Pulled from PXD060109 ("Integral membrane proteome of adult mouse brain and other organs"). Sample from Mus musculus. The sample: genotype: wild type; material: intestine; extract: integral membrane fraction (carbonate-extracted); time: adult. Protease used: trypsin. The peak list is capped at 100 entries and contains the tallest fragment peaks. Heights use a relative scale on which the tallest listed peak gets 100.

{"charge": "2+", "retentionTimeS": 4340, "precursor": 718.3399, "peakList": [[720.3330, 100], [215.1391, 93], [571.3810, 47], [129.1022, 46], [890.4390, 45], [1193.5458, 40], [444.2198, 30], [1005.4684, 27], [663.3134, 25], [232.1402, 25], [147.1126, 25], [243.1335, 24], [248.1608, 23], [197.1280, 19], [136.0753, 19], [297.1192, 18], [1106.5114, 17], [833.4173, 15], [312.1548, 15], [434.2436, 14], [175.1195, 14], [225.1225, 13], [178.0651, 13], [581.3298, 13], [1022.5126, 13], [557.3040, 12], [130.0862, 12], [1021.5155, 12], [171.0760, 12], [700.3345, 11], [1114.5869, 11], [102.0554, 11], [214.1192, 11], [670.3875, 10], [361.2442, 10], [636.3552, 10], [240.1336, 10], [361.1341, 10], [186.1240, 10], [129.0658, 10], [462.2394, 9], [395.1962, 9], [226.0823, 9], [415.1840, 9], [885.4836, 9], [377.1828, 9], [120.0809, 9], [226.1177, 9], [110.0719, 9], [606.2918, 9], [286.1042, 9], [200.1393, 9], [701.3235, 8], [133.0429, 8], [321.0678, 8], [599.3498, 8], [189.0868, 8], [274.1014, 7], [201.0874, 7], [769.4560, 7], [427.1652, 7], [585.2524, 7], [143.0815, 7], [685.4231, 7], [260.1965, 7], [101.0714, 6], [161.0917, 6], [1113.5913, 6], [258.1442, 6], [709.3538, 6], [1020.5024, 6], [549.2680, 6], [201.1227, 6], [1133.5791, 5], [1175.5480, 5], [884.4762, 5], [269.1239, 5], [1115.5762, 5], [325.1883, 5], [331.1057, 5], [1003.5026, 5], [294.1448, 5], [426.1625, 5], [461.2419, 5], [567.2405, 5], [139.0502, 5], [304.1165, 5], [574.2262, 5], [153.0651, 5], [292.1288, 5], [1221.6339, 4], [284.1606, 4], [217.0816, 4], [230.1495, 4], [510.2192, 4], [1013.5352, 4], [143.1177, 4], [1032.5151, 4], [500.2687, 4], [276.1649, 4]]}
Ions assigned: {"y1+": 147.1126, "y2+": 260.1965, "y3+": 434.2436, "y4+": 549.2680, "y5+": 606.2918, "y6+": 663.3134, "y7+": 720.3330, "y8+": 833.4173, "y9+": 890.4390, "y10+": 1005.4684, "y11+": 1106.5114, "y12+": 1193.5458, "b2+": 243.1335, "y1-H2O+": 129.1022, "y1-NH3+": 130.0862, "b2-H2O+": 225.1225, "b3-H2O+": 312.1548, "b6-H2O+": 585.2524, "a1+": 102.0554, "a2+": 215.1391, "int ST-CO": 161.0917, "int ST-H2O": 171.0760, "int ST": 189.0868, "int IS": 201.1227, "int TD": 217.0816, "int TDG": 274.1014, "int STDG": 361.1341}
Candidates, best first:
1. EISTDGLGGGDC(+71.04)LK	0.90
PTMs: propionamide on C12 | Calculated mass: 1434.6661 Da | Error: -0.6 ppm | Taxon: Mus musculus | Residues whose order the peaks leave open: E1-I2